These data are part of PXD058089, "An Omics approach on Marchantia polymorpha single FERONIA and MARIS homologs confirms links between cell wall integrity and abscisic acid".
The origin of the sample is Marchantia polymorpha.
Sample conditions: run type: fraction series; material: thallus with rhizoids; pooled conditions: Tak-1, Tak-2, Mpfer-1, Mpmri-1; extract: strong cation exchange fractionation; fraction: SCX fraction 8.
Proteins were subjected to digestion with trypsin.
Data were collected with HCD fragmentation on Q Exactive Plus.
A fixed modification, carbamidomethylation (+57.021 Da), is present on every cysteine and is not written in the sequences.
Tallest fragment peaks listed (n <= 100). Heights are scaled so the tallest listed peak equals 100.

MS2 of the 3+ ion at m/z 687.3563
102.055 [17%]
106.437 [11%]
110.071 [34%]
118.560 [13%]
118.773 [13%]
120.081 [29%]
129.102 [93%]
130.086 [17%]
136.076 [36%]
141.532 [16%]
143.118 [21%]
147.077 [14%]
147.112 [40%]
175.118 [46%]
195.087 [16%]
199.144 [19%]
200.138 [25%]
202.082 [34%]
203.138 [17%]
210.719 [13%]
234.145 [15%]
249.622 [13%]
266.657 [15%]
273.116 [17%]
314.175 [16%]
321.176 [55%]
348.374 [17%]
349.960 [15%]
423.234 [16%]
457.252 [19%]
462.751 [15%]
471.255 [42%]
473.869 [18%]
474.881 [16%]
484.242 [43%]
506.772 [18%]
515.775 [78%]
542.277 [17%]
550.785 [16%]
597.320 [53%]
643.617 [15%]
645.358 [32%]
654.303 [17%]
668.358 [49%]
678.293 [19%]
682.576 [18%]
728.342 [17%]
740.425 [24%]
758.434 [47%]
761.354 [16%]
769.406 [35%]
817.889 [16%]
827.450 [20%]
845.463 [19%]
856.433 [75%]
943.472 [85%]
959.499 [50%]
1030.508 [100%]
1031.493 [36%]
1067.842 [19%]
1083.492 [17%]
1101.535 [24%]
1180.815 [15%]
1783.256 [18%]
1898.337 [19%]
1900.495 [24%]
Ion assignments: 129.102 y1-H2O, 130.086 y1-NH3, 136.076 Y immonium, 147.112 y1, 202.082 SN internal, 234.145 y2, 273.116 SNA internal, 314.175 b6-H2O²⁺, 321.176 y3, 423.234 b8²⁺, 471.255 b9-H2O²⁺, 484.242 y4, 506.772 b10-H2O²⁺, 515.775 b10²⁺, 542.277 y11-H2O²⁺, 550.785 b11-NH3²⁺, 597.320 y5, 645.358 b6, 668.358 y6, 740.425 b7-H2O, 758.434 b7, 769.406 y7, 827.450 b8-H2O, 845.463 b8, 856.433 y8, 943.472 y9, 959.499 b9, 1030.508 y10, 1101.535 y11
Peptide candidates:
1) KSVQTTISNASSSTALYSSK (confidence 0.99)
Precursor error: +1.8 ppm
Matched intensity: 63%
Cleavages seen: 14 of 19
Measured neutral mass: 2059.047 Da
Residues the ladder does not order: K1-T6